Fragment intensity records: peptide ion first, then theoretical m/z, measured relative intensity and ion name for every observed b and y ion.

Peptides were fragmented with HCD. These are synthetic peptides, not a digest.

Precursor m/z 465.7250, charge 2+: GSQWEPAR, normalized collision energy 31
[145.061, 8][b(2)+] [175.119, 16][y(1)+] [246.156, 3][y(2)+] [273.119, 5][b(3)+] [329.669, 1][y(5)++] [343.209, 88][y(3)+] [393.698, 1][y(6)++] [437.214, 1][y(7)++] [459.199, 3][b(4)+] [472.251, 48][y(4)+]
[588.241, 1][b(5)+] [658.331, 100][y(5)+] [786.389, 10][y(6)+]

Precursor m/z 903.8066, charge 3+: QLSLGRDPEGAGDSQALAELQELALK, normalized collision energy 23
[147.113, 12][y(1)+] [242.150, 24][b(2)+] [260.197, 17][y(2)+] [329.182, 6][b(3)+] [331.234, 24][y(3)+] [442.266, 1][b(4)+] [444.318, 11][y(4)+] [472.277, 1][y(8)++] [499.287, 1][b(5)+] [507.795, 1][y(9)++]
[562.788, 5][b(11)++] [564.337, 4][y(10)++] [573.361, 16][y(5)+] [591.299, 2][b(12)++] [599.856, 3][y(11)++] [648.813, 9][b(13)++] [655.389, 7][b(6)+] [663.885, 3][y(12)++] [692.329, 14][b(14)++] [701.419, 25][y(6)+]
[707.401, 1][y(13)++] [756.358, 28][b(15)++] [770.416, 13][b(7)+] [791.876, 78][b(16)++] [814.503, 35][y(7)+] [848.418, 26][b(17)++] [857.455, 3][y(17)++] [883.937, 18][b(18)++] [943.546, 58][y(8)+] [948.458, 11][b(19)++]
[970.502, 7][y(19)++] [996.511, 15][b(9)+] [1005.000, 6][b(20)++] [1014.583, 100][y(9)+] [1053.532, 5][b(10)+] [1069.030, 3][b(21)++] [1124.569, 12][b(11)+] [1127.667, 59][y(10)+] [1133.551, 5][b(22)++] [1134.577, 12][y(22)++]
[1181.591, 9][b(12)+] [1190.093, 4][b(23)++] [1191.119, 10][y(23)++] [1198.704, 42][y(11)+] [1234.635, 26][y(24)++] [1282.154, 2][b(25)++] [1296.618, 9][b(13)+] [1326.763, 7][y(12)+] [1383.650, 5][b(14)+] [1413.795, 5][y(13)+]
[1511.708, 3][b(15)+] [1528.822, 2][y(14)+] [1582.746, 3][b(16)+] [1585.843, 3][y(15)+]

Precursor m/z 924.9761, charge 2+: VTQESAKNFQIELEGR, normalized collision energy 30
[175.119, 12][y(1)+] [201.123, 5][b(2)+] [232.140, 38][y(2)+] [329.182, 3][b(3)+] [361.183, 17][y(3)+] [458.225, 20][b(4)+] [474.267, 22][y(4)+] [545.257, 12][b(5)+] [603.310, 26][y(5)+] [616.294, 13][b(6)+]
[617.333, 6][y(10)++] [696.367, 29][y(12)++] [716.394, 19][y(6)+] [744.389, 6][b(7)+] [760.889, 27][y(13)++] [824.918, 58][y(14)++] [844.452, 26][y(7)+] [858.432, 10][b(8)+] [875.442, 64][y(15)++] [991.521, 44][y(8)+]
[1005.500, 5][b(9)+] [1105.564, 100][y(9)+] [1133.559, 4][b(10)+] [1233.659, 51][y(10)+] [1246.643, 10][b(11)+] [1304.696, 36][y(11)+] [1391.728, 41][y(12)+] [1520.770, 20][y(13)+] [1617.812, 4][b(14)+]

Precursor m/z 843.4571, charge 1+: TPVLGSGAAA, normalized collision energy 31
[161.092, 4][y(2)+] [199.108, 21][b(2)+] [298.176, 100][b(3)+] [376.183, 4][y(5)+] [411.260, 52][b(4)+] [433.204, 13][y(6)+] [468.282, 21][b(5)+] [546.288, 26][y(7)+] [555.314, 15][b(6)+] [612.335, 17][b(7)+]
[683.372, 37][b(8)+] [742.409, 11][y(9)+] [754.409, 23][b(9)+]

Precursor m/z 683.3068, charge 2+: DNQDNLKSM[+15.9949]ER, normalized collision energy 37
[175.119, 69][y(1)+] [230.077, 44][b(2)+] [358.136, 27][b(3)+] [473.163, 25][b(4)+] [538.229, 100][y(4)+] [666.324, 49][y(5)+] [1008.478, 21][y(8)+]

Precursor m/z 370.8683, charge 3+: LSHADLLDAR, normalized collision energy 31
[175.119, 47][y(1)+] [201.123, 7][b(2)+] [246.156, 100][y(2)+] [262.627, 9][b(5)++] [294.179, 3][y(5)++] [338.182, 8][b(3)+] [361.183, 87][y(3)+] [409.219, 6][b(4)+] [455.741, 2][y(8)++] [474.267, 17][y(4)+]
[524.246, 59][b(5)+] [587.351, 8][y(5)+] [637.330, 25][b(6)+] [773.415, 10][y(7)+]

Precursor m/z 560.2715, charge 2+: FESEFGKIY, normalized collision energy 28
[182.081, 37][y(1)+] [277.118, 100][b(2)+] [295.165, 12][y(2)+] [314.179, 1][y(5)++] [364.150, 21][b(3)+] [423.260, 8][y(3)+] [469.735, 1][b(8)++] [480.282, 23][y(4)+] [486.737, 1][y(8)++] [493.193, 8][b(4)+]
[627.350, 29][y(5)+] [640.261, 4][b(5)+] [697.283, 3][b(6)+] [756.393, 8][y(6)+] [825.378, 14][b(7)+] [843.425, 77][y(7)+] [938.462, 16][b(8)+] [972.467, 12][y(8)+]

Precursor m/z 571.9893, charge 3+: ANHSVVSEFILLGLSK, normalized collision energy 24
[147.113, 2][y(1)+] [234.145, 8][y(2)+] [304.661, 1][b(6)++] [315.713, 4][y(6)++] [323.146, 2][b(3)+] [347.229, 3][y(3)+] [348.177, 4][b(7)++] [372.255, 7][y(7)++] [404.250, 41][y(4)+] [410.178, 3][b(4)+]
[412.698, 10][b(8)++] [445.789, 12][y(8)++] [486.233, 25][b(9)++] [509.247, 9][b(5)+] [510.310, 1][y(9)++] [517.334, 50][y(5)+] [542.775, 15][b(10)++] [553.826, 1][y(10)++] [599.317, 8][b(11)++] [603.361, 1][y(11)++]
[608.315, 16][b(6)+] [630.419, 100][y(6)+] [655.859, 1][b(12)++] [695.347, 7][b(7)+] [743.503, 46][y(7)+] [784.428, 1][b(15)++] [824.390, 31][b(8)+] [890.571, 35][y(8)+] [971.458, 37][b(9)+] [1019.614, 6][y(9)+]
[1084.542, 13][b(10)+] [1106.646, 5][y(10)+] [1197.626, 4][b(11)+]